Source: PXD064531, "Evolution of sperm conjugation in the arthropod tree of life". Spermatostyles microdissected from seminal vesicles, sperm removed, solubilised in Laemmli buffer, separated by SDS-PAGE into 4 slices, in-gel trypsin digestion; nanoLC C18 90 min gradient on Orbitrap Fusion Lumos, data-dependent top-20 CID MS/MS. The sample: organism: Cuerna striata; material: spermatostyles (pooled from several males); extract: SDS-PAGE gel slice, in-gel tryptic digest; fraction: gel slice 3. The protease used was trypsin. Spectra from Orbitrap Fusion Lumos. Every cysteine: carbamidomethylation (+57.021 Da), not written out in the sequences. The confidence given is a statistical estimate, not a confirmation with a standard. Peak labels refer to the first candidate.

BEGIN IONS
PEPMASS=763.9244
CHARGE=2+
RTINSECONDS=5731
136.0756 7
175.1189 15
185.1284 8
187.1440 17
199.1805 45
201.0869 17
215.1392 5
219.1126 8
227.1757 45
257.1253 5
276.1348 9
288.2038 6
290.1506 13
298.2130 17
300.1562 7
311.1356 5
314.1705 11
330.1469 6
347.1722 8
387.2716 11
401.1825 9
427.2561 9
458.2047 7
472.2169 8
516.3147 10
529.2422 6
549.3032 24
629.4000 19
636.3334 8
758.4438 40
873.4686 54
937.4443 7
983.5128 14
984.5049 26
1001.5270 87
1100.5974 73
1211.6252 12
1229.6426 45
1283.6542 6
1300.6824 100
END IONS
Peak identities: 1300.6824 -> y11, 1001.5270 -> y8, 1100.5974 -> y9, 873.4686 -> y7, 199.1805 -> a2, 1229.6426 -> y10, 227.1757 -> b2, 758.4438 -> y6, 984.5049 -> y8-NH3, 629.4000 -> y5, 298.2130 -> b3, 201.0869 -> int AE, 175.1189 -> y1, 983.5128 -> y8-H2O, 1211.6252 -> y10-H2O, 314.1705 -> int LAE, 387.2716 -> y3, 516.3147 -> y4, 427.2561 -> b4, 185.1284 -> int LA, 300.1562 -> int AEV, 1283.6542 -> y11-NH3, 288.2038 -> y2
Top candidate: LLAEVQDELEVLR, 99%
Modified residues: none; Calculated mass: 1525.8352 Da; Mass error: -0.6 ppm; Intensity explained: 82%; Backbone bonds with an ion: 11 of 12; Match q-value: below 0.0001; Neutral mass: 1525.834 Da